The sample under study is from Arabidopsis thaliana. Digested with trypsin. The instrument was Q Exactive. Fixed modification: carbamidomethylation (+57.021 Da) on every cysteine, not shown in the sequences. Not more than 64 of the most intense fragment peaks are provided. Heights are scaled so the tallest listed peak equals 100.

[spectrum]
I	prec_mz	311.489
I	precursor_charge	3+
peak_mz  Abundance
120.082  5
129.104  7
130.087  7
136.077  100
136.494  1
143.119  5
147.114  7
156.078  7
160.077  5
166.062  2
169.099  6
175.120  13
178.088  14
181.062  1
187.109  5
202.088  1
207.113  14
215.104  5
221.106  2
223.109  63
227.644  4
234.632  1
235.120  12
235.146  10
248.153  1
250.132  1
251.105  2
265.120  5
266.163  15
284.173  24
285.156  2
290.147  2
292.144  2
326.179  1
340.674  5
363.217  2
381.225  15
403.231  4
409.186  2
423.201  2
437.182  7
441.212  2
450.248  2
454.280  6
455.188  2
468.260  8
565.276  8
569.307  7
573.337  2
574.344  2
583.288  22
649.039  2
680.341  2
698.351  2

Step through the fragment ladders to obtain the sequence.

The neutral mass is 931.445 Da for the 3+ precursor at m/z 311.489.

We read the y series from the C-terminus, starting from water plus a proton (19.018):
y1 147.114: +128.096 = K
y2 284.173: +137.059 = H
y3 381.225: +97.052 = P
y4 468.260: +87.035 = S
y5 583.288: +115.028 = D
Delta mass, final y ion to intact peptide (MH+): 349.16 = a gap of unknown composition

Putting the steps together: <gap 349.16>DSPHK. This is not a full sequence.

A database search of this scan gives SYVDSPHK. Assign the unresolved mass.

- SYV: calculated 349.164, observed 349.16
The peptide's calculated mass is 931.440 Da.

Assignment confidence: very strong, 99%
Ion assignments:
- imm. Y, 136.08
- a2, 223.11
- y2, 284.17
- y5, 583.29
- y2-H2O, 266.16
- y3, 381.23
- int. PH, 235.12
- y5-H2O, 565.28
- y4, 468.26
- y1, 147.11
- int. DSPH, 437.18
- y1-H2O, 129.10
- y1-NH3, 130.09
- int. VD, 215.10
- int. VD-CO, 187.11
- b2, 251.11
- y3-H2O, 363.22
- y4-H2O, 450.25
- y5++, 292.14
- y4++, 234.63